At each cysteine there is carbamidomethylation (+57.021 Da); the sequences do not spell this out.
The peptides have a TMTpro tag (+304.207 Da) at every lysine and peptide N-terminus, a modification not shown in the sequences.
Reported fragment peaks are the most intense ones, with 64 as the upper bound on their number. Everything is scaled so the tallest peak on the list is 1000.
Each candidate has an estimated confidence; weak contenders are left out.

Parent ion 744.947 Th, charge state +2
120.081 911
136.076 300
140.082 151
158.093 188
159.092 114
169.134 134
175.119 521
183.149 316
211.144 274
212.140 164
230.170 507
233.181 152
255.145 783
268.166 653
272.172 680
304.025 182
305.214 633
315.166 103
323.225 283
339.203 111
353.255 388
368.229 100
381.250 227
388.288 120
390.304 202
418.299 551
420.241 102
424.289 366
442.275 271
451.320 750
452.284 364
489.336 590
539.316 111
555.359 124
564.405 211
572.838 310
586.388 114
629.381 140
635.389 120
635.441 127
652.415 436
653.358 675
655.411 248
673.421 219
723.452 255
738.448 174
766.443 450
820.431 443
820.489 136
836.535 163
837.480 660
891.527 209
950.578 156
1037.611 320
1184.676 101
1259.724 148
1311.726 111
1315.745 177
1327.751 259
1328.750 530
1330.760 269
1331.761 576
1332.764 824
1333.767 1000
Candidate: FSNLAPLGIPR (high, 99%)
Mods: only the fixed ones | Calculated monoisotopic mass: 1487.8785 Da | Intensity explained: 46% | Residues the ladder does not order: G8-I9
Labelled peaks: 120.08 (immonium F), 158.09 (y1-NH3), 175.12 (y1), 255.15 (y2-NH3), 268.17 (int. PLG), 272.17 (y2), 305.21 (intact tag), 315.17 (int. SNL), 339.20 (int. APLG), 368.23 (y3-NH3), 381.25 (int. PLGI), 424.29 (a1), 442.28 (y4), 452.28 (b1), 539.32 (b2), 555.36 (y5), 635.39 (y6-NH3), 652.42 (y6), 653.36 (b3), 723.45 (y7), 738.45 (a4), 766.44 (b4), 836.54 (y8), 837.48 (b5), 950.58 (y9), 1037.61 (y10)

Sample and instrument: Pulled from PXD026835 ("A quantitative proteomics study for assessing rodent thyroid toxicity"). The sample material stems from Rattus norvegicus. Sample conditions: strain: Wistar (RjHan:WI), male; material: liver; fraction: 1. The digest was prepared with trypsin. MS/MS on Q Exactive HF, fragmentation by HCD.